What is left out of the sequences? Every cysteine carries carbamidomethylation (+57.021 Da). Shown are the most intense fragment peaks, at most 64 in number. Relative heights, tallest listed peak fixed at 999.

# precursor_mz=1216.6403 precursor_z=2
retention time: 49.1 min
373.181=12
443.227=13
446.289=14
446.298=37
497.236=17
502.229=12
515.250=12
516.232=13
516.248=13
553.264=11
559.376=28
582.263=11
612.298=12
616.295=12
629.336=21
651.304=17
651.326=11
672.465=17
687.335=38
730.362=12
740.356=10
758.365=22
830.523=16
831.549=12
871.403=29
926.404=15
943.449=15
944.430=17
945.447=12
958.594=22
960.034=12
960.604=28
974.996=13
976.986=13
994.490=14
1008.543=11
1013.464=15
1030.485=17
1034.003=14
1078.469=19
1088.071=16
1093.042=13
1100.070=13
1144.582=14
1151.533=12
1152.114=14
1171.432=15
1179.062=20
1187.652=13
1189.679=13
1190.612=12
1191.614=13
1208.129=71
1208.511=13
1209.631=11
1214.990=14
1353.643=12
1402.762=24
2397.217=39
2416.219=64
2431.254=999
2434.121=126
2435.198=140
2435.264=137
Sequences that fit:
* EQGTVTAANASTLNDGASALILVSK as its M+1 isotope 65%
* EQGTVTAANASTLN(+0.98)DGASALILVSK 15%
* EQGTVTAAN(+0.98)ASTLNDGASALILVSK 5%
Measured neutral mass: 2431.266 Da (M+1 peak)
Interpreted peaks for the first candidate: 446.298 (y4), 497.236 (b5-H2O), 515.250 (b5), 559.376 (y5), 616.295 (b6), 672.465 (y6), 687.335 (b7), 740.356 (b8-H2O), 758.365 (b8), 830.523 (y8), 926.404 (b10-NH3), 943.449 (b10), 958.594 (y10), 1008.543 (y21++), 1013.464 (b11-NH3), 1030.485 (b11), 1187.652 (y12), 2431.254 (prec)

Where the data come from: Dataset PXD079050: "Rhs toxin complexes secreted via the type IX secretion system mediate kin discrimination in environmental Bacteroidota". This sample is of Chryseobacterium nematophagum origin. Sample details: material: culture supernatant (secreted proteins); time: overnight culture; extract: TCA precipitation. Proteins were subjected to digestion with trypsin. For these measurements the instrument was timsTOF HT.